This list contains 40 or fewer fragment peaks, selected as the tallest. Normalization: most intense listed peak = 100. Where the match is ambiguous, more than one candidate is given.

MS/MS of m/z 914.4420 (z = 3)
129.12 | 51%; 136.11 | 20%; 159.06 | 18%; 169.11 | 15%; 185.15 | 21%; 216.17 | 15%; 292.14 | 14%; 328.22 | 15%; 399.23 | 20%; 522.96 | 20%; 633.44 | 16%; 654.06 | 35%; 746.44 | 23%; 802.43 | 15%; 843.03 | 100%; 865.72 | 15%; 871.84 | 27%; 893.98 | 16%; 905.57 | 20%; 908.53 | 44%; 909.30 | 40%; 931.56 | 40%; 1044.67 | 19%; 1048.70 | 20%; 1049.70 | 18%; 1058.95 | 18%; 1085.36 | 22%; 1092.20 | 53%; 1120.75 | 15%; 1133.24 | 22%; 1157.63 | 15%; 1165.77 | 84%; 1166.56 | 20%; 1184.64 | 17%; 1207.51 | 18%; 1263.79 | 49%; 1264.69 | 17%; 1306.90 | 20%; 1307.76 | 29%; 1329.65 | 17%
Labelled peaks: 633.44 [y5+] | 746.44 [y6+ +L] | 931.56 [y8+ +GK] | 1044.67 [y9+ +I] | 522.96 [y9++] | 654.06 [y11++ +FD] | 1048.70 [y18++] | 1092.20 [y19++ +S] | 1165.77 [y20++ +F] | 1263.79 [y22++ +PV] | 843.03 [y22+++] | 871.84 [y23+++ +S] | 216.17 [b2+ +KS] | 1207.51 [b11+] | 129.12 [y1-H2O+] | 1306.90 [y11+ or y23++] | 908.53 [prec-H2O+++]
Best candidate: KSPVFSDEDSDLDFDIGKLEQQTK (90%)
Molecular formula: C119H185N29O45
Calculated monoisotopic mass: 2740.3079 Da
Precursor mass error: -1.4 ppm
Intensity explained: 59%
Bond coverage: 11 of 23
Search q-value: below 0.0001
From protein: U3 small nucleolar ribonucleoprotein protein MPP10 (Mphosph10, Q810V0)
Protein's organism: Mus musculus
Precursor neutral mass: 2740.304 Da

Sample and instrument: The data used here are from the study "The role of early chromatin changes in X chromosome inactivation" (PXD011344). Organism of origin: Mus musculus. Sample details: strain: TX1072 female embryonic stem cell line or derived clone; material: embryonic stem cell nuclear extract; extract: anti-FLAG immunoprecipitation, on-bead digest. Proteolytic enzyme: trypsin. Fragmentation: HCD; instrument: Orbitrap Fusion. Expect fragment mass errors of up to 0.5 m/z.